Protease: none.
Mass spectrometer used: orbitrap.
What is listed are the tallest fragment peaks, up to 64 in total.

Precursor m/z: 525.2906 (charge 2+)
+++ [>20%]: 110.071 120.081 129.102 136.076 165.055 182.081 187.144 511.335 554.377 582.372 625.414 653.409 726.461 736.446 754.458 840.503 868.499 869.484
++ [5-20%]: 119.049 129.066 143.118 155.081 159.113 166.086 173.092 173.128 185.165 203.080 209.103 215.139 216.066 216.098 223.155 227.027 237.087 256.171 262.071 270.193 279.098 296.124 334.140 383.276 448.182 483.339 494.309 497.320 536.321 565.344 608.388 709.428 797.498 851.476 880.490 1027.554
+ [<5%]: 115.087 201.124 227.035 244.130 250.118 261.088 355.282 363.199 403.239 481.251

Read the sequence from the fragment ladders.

Precursor: m/z 525.2906; charge: 2+; neutral mass: 1048.567 Da.

In the b series, reading runs from the N-terminus and begins at a proton (1.007):
b2 270.193: +269.186 = possibly L/I + R
b3 383.276: +113.083 = L/I
b4 511.335: +128.059 = Q
b5 582.372: +71.037 = A
b6 653.409: +71.037 = A
b7 754.458: +101.049 = T
b8 868.499: +114.041 = N
How far from the last b ion to MH+ minus water? 163.06 = Y

Putting the steps together: (269.186 Da)LQAATNY. This is not a full sequence. Mass does not tell L from I, so L stands for either.

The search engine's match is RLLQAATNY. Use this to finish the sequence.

RL accounts for the 269.186 gap (calc. 269.185).
Peptide mass: 1048.567 Da (calculated).

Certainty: 99%
Interpreted peaks: Imm-Y at 136.08 | internal AT-H2O at 155.08 | internal AT at 173.09 | y1+ at 182.08 | internal TN at 216.10 | internal AAT at 244.13 | b4++ at 256.17 | b2+ at 270.19 | y2-NH3+ at 279.10 | y2+ at 296.12 | a3+ at 355.28 | b3+ at 383.28 | a4+ at 483.34 | b4-NH3+ at 494.31 | b4+ at 511.34 | a5+ at 554.38 | b5-NH3+ at 565.34 | b5+ at 582.37 | a6+ at 625.41 | b6+ at 653.41 | a7+ at 726.46 | b7-H2O+ at 736.45 | b7+ at 754.46 | a8+ at 840.50 | b8-NH3+ at 851.48 | b8+ at 868.50